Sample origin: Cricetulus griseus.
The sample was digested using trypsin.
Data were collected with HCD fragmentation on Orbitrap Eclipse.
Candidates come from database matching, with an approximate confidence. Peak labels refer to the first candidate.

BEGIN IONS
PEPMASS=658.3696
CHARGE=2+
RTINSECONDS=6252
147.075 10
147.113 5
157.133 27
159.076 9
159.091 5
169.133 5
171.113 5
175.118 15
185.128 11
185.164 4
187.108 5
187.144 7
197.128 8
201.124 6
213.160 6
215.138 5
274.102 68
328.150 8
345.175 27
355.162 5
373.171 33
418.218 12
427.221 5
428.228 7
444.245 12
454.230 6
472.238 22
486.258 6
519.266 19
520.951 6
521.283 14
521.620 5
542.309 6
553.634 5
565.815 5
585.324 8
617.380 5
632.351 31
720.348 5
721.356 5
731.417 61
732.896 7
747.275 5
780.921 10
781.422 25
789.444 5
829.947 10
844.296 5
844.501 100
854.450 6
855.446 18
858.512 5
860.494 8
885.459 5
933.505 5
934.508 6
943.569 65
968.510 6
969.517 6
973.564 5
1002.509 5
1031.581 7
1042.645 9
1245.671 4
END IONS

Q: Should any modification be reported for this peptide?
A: The answer is no.

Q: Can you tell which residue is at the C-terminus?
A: Arginine, symbol R.

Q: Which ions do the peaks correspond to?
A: 844.501 y7; 274.102 b3; 943.569 y8; 731.417 y6; 373.171 b4; 632.351 y5; 345.175 a4; 472.238 b5; 519.266 y4; 175.118 y1; 444.245 a5; 418.218 y3; 1042.645 y9; 159.076 b2; 585.324 b6; 197.128 internal LT-H2O; 187.144 internal LT-CO; 213.160 internal VI; 454.230 b5-H2O; 159.091 W immonium; 215.138 internal LT; 355.162 b4-H2O; 185.164 internal VI-CO

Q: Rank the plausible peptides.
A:
  TGDVVIVLTGWR - 99%

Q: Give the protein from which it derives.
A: Pyruvate kinase (H671_4g13041, A0A098KXC0), residues 719 to 730; the same sequence is also encoded elsewhere (other genes: 2).

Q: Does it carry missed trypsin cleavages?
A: It has none.